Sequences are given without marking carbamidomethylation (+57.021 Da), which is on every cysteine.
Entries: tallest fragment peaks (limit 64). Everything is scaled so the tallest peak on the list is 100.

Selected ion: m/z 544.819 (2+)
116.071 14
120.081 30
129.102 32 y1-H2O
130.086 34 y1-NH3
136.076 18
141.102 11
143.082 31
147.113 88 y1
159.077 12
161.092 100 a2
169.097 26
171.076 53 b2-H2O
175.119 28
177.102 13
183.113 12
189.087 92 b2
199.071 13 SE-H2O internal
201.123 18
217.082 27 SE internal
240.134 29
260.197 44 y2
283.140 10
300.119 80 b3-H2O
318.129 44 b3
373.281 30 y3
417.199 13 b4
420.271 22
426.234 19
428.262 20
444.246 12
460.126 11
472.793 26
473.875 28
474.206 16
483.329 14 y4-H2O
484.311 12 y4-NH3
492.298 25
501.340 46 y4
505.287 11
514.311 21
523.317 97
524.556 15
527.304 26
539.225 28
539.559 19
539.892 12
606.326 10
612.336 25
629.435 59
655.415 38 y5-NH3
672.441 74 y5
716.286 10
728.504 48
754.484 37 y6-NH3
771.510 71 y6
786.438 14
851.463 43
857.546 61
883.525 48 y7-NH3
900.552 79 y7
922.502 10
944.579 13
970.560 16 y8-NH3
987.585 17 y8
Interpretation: TSEVK[Carbamyl]QLIK (fairly confident)
Modifications: carbamylation on K5; Formula: C47H85N13O16; Theoretical neutral mass: 1087.6237 Da; Bond coverage: 8 of 8; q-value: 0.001; Species: Homo sapiens; Measured neutral mass: 1087.623 Da; Residues the ladder does not order: none

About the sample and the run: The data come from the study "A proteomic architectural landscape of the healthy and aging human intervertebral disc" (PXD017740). Sample origin: Homo sapiens. Conditions of this sample: material: intervertebral disc; extract: 4M guanidine hydrochloride extract, tryptic peptides; fraction: high pH reversed-phase fraction 2. The digestion used trypsin. Fragment spectra were generated by HCD and measured on Orbitrap Fusion Lumos.